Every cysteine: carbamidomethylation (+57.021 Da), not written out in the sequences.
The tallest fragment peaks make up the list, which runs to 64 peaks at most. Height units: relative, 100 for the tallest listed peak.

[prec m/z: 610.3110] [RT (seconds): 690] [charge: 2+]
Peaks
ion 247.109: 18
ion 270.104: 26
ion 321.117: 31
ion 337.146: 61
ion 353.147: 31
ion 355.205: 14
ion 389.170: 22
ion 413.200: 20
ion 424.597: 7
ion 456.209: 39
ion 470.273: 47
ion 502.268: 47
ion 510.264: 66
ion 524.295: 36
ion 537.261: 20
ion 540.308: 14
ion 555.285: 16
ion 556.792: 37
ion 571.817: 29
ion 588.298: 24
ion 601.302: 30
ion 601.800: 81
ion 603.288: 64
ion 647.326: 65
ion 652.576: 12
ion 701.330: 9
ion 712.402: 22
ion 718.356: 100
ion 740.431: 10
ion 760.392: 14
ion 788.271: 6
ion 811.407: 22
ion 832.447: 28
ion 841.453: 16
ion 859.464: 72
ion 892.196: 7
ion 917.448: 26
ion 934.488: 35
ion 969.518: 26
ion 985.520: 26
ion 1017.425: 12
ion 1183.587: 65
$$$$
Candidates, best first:
1. ESATIAHTYAR (98%)
PTMs: none | Molecular formula: C52H82N16O18 | Calculated mass: 1218.5993 Da | Mass error: +6.7 ppm | Share of listed intensity explained: 38% | Backbone bonds with an ion: 6 of 10 | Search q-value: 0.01 | Protein: Lon protease homolog (CHLRE_06g281350v5, A0A2K3DPT0) | Organism: Chlamydomonas reinhardtii
Labelled peaks: 510.264 (y4); 647.326 (y5); 718.356 (y6); 502.268 (y9++); 389.170 (b4); 811.407 (b8); 701.330 (y6-NH3); 985.520 (y9-H2O); 270.104 (b3-H2O); 555.285 (b6-H2O); 601.302 (precursor-H2O++); 601.800 (precursor-NH3++)

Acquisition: Taxonomy: Chlamydomonas reinhardtii. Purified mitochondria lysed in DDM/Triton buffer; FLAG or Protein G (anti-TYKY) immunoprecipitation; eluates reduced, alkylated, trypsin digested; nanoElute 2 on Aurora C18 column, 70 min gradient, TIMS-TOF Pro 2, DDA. Sample details: material: purified mitochondria; extract: immunoprecipitation eluate. Digestion of the proteins employed trypsin. Run on Q Exactive.